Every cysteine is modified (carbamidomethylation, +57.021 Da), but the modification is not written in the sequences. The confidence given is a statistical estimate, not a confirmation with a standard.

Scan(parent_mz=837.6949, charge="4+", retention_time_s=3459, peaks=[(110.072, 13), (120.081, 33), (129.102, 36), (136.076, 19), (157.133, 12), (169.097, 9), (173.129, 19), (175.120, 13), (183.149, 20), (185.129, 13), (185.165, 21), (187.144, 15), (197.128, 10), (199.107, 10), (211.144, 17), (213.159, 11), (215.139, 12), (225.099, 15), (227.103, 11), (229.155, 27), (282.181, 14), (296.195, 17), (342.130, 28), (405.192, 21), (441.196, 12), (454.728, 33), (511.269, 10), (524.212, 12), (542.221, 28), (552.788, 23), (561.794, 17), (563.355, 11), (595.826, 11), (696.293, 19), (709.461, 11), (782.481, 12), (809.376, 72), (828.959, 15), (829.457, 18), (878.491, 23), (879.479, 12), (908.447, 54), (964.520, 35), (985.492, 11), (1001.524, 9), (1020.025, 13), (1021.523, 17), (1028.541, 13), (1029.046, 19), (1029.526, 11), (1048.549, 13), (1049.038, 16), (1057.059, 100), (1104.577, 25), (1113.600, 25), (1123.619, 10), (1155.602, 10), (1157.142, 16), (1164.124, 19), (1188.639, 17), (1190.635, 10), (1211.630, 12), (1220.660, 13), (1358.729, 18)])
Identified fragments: 1358.729: y12, 878.491: y16 2+, 1028.541: y19 2+, 1057.059: y20 2+, 1113.600: y21 2+, 1164.124: y22 2+, 1220.660: y23 2+, 225.099: b2, 542.221: b5, 696.293: b7, 809.376: b8, 405.192: b8 2+, 908.447: b9, 454.728: b9 2+, 1021.523: b10, 511.269: b10 2+, 561.794: b11 2+, 1020.025: y19-NH3 2+, 1155.602: y22-NH3 2+, 1211.630: y23-H2O 2+, 524.212: b5-H2O, 1104.577: b11-H2O, 552.788: b11-H2O 2+, 185.165: LV-CO internal, 187.144: LT-CO internal, 197.128: LT-H2O internal, 199.107: EP-CO internal, 213.159: LV internal, 215.139: LT internal, 227.103: EP internal, 110.072: immonium H, 1029.046: y19 2+ isotope
Peptide call: SHSTEPGLVLTLGQGDVGQLGLGEN(deam)VMERKKP
How sure: 45%
Alternative assignments: SHSTEPGLVLTLGQGDVGQLGLGENVMERKKP selected as M+1 (30%); SHSTEPGLVLTLGQGDVGQ(deam)LGLGENVMERKKP (10%)
From protein: Regulator of chromosome condensation (RCC1, P18754)
Location: 29-60
Organism: Homo sapiens
Neutral mass: 3346.750 Da

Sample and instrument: Taxonomy: Homo sapiens. The technique used to fragment the peptides was HCD.